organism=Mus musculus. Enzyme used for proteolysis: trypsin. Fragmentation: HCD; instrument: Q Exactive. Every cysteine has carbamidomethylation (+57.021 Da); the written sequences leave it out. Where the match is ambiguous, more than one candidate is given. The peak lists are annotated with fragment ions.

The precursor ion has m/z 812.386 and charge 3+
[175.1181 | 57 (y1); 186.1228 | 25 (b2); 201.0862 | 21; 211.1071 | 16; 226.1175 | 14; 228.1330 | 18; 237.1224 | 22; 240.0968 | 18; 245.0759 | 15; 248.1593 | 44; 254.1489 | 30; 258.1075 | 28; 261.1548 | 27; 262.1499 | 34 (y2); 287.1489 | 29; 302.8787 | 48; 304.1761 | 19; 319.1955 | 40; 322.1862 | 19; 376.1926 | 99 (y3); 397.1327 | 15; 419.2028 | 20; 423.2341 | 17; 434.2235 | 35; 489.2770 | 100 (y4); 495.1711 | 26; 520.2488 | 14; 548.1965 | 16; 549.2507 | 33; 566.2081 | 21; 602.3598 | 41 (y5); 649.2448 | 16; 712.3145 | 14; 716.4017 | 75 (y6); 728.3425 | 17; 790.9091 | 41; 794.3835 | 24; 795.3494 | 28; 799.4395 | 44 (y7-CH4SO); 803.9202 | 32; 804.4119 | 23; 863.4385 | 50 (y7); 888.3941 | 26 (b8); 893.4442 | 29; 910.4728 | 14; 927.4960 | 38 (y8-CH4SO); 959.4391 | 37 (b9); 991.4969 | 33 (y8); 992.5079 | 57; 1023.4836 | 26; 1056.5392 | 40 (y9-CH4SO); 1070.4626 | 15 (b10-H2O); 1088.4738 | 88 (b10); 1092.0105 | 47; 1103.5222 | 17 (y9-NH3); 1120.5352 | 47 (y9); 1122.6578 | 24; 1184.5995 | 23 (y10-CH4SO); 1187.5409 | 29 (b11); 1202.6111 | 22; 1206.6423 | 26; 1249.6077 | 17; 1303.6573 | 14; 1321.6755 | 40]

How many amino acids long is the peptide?
Residues: 21.

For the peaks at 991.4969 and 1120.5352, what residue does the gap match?
A difference of 129.0383 is observed; it matches glutamate (E), residue mass 129.0426.

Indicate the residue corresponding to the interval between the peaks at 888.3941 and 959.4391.
Gap of 71.0450 observed, consistent with residue mass 71.0371 for alanine (A).

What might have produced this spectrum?
GKLSEDEEAEVQEQM[Oxidation]NLLNSR
P(correct): 0.99

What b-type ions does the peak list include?
b2, b8, b9, b10 and b11.

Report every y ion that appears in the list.
y1, y2, y3, y4, y5, y6, y7, y8 and y9.